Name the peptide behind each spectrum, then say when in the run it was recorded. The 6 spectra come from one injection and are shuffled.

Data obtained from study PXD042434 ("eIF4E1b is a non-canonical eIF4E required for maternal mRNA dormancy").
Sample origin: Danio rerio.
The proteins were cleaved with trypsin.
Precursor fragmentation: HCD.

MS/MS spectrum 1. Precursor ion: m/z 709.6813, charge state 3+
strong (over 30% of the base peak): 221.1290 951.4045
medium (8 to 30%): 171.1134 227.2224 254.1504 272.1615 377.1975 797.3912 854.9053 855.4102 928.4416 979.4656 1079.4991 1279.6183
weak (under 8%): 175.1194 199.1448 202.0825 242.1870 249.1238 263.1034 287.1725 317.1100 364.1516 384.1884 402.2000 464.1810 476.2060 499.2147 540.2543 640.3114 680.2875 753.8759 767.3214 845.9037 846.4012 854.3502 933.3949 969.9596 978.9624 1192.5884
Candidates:
- GITFDSGGISLKPSSGMDAMR	0.99
Assignments:
- 171.1134: b2+
- 175.1194: y1+
- 202.0825: int SGG
- 221.1290: int TF-CO
- 242.1870: int LK
- 249.1238: int TF
- 254.1504: b3-H2O+
- 263.1034: int FD
- 272.1615: b3+
- 317.1100: int DSGG
- 364.1516: int TFD
- 377.1975: y3+
- 476.2060: y9++
- 540.2543: y10++
- 640.3114: y12++
- 680.2875: y6+
- 753.8759: y15++
- 767.3214: y7+
- 797.3912: y16++
- 845.9037: y17-H2O++
- 846.4012: y17-H2O++ 13C
- 854.3502: y8+
- 854.9053: y17++
- 855.4102: y17++ 13C
- 928.4416: y18++
- 933.3949: y9-H2O+
- 951.4045: y9+
- 969.9596: y19-H2O++
- 978.9624: y19++
- 979.4656: y19++ 13C
- 1079.4991: y10+
- 1192.5884: y11+
- 1279.6183: y12+
Eluted at 82.0 min

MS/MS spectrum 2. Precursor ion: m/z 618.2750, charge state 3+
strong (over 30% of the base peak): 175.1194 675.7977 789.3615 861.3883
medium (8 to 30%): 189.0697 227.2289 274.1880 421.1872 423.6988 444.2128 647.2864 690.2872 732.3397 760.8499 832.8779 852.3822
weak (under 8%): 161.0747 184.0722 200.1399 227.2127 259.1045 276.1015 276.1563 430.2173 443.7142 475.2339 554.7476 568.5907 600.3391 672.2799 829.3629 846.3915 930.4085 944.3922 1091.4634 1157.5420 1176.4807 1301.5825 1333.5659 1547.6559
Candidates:
- MGSGGIGGQFDRPGDMDR	0.99
Assignments:
- 161.0747: a2+
- 175.1194: y1+
- 189.0697: b2+
- 259.1045: int GSGG
- 276.1015: b3+
- 421.1872: y3+
- 423.6988: y7++
- 554.7476: y9++
- 647.2864: y11++
- 672.2799: y6-H2O+
- 675.7977: y12++
- 690.2872: y6+
- 732.3397: y13++
- 760.8499: y14++
- 789.3615: y15++
- 829.3629: y7-NH3+
- 832.8779: y16++
- 846.3915: y7+
- 852.3822: y17-H2O++
- 861.3883: y17++
- 944.3922: y8-NH3+
- 1091.4634: y9-NH3+
- 1333.5659: y12-NH3+
Eluted at 54.2 min

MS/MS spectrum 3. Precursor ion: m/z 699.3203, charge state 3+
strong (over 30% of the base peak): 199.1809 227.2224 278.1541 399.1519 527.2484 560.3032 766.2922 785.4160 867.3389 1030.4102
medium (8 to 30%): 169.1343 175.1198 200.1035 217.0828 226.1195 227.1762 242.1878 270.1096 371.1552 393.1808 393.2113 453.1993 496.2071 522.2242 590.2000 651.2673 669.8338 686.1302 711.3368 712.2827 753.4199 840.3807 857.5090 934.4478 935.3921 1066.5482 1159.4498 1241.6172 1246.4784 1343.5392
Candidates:
- LLKPGDEPSEYTDEEDMK	0.99
Assignments:
- 169.1343: b3-H2O++
- 199.1809: a2+
- 217.0828: int SE
- 227.1762: b2+
- 242.1878: int LK
- 270.1096: int PGD
- 278.1541: y2+
- 393.1808: y3+
- 399.1519: int PGDE
- 496.2071: int PGDEP
- 522.2242: y4+
- 651.2673: y5+
- 753.4199: b7+
- 766.2922: y6+
- 867.3389: y7+
- 935.3921: y16++
- 1030.4102: y8+
- 1066.5482: b10+
- 1159.4498: y9+
- 1246.4784: y10+
- 1343.5392: y11+
Eluted at 55.6 min

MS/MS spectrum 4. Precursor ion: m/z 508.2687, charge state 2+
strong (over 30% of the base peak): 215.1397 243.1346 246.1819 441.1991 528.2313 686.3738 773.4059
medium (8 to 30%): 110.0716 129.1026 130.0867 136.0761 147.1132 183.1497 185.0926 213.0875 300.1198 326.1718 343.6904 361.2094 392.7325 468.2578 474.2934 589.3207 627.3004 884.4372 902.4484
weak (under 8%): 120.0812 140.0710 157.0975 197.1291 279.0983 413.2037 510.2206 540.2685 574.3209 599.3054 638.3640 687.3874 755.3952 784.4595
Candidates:
- LESPDLDVK	0.99
Assignments:
- 129.1026: y1-H2O+
- 130.0867: y1-NH3+
- 147.1132: y1+
- 157.0975: int SP-CO
- 185.0926: int SP
- 213.0875: int PD
- 215.1397: a2+
- 243.1346: b2+
- 246.1819: y2+
- 300.1198: int SPD
- 326.1718: int PDL
- 343.6904: y6++
- 361.2094: y3+
- 413.2037: int SPDL
- 441.1991: int PDLD
- 474.2934: y4+
- 540.2685: int PDLDV
- 589.3207: y5+
- 686.3738: y6+
- 755.3952: y7-H2O+
- 773.4059: y7+
- 884.4372: y8-H2O+
- 902.4484: y8+
Eluted at 48.6 min

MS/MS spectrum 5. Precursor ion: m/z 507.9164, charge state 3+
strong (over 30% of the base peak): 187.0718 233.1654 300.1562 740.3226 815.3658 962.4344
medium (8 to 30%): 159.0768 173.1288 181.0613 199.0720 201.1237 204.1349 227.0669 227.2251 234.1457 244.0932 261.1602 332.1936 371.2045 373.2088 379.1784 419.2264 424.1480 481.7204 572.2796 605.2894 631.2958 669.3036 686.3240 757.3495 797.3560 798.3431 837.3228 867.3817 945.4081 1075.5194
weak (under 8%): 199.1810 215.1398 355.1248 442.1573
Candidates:
- FIGELFENSNHSK	0.99
Assignments:
- 159.0768: int GE-CO
- 187.0718: int GE
- 233.1654: a2+
- 234.1457: y2+
- 244.0932: int EN
- 261.1602: b2+
- 300.1562: int IGE
- 371.2045: y3+
- 481.7204: y8++
- 572.2796: y5+
- 631.2958: y11++
- 686.3240: y6+
- 797.3560: y7-H2O+
- 798.3431: y7-NH3+
- 815.3658: y7+
- 945.4081: y8-NH3+
- 962.4344: y8+
- 1075.5194: y9+
Eluted at 61.8 min

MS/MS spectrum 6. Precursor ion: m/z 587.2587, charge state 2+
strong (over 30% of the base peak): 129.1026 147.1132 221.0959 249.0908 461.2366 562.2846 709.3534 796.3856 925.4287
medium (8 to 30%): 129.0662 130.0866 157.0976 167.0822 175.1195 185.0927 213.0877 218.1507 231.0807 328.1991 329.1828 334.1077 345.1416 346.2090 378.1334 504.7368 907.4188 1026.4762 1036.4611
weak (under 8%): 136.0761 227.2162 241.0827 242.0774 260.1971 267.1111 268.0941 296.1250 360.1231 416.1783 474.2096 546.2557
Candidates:
- M[Oxidation]TESFTDQAK	0.99
Assignments:
- 129.1026: y1-H2O+
- 130.0866: y1-NH3+
- 147.1132: y1+
- 185.0927: b2-CH4SO+
- 218.1507: y2+
- 221.0959: a2+
- 231.0807: b2-H2O+
- 249.0908: b2+
- 328.1991: y3-H2O+
- 329.1828: y3-NH3+
- 345.1416: int TDQ
- 346.2090: y3+
- 360.1231: b3-H2O+
- 378.1334: b3+
- 416.1783: int TDQA
- 461.2366: y4+
- 504.7368: y9-H2O++
- 562.2846: y5+
- 709.3534: y6+
- 796.3856: y7+
- 907.4188: y8-H2O+
- 925.4287: y8+
- 1026.4762: y9+
Eluted at 27.7 min